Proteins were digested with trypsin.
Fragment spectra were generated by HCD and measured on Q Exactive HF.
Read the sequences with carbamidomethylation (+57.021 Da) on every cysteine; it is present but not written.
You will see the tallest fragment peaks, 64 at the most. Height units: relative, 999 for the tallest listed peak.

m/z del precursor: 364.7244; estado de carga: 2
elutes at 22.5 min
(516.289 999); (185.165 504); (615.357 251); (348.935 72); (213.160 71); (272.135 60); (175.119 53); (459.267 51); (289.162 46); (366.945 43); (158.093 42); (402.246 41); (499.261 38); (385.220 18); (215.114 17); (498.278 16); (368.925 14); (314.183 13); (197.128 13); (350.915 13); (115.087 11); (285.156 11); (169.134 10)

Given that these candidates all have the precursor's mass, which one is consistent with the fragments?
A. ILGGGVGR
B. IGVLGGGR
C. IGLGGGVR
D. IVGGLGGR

Candidate D: IVGGLGGR. b and y ions matched to peaks: 2 for A, 4 for B, 2 for C and 7 for D.

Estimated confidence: 0.99
Peak labels:
| m/z | ion |
|---|---|
| 516.289 | y6 |
| 185.165 | a2 |
| 615.357 | y7 |
| 213.160 | b2 |
| 272.135 | y3-NH3 |
| 175.119 | y1 |
| 459.267 | y5 |
| 289.162 | y3 |
| 158.093 | y1-NH3 |
| 402.246 | y4 |
| 499.261 | y6-NH3 |
| 385.220 | y4-NH3 |
| 215.114 | y2-NH3 |
| 285.156 | GGLG internal |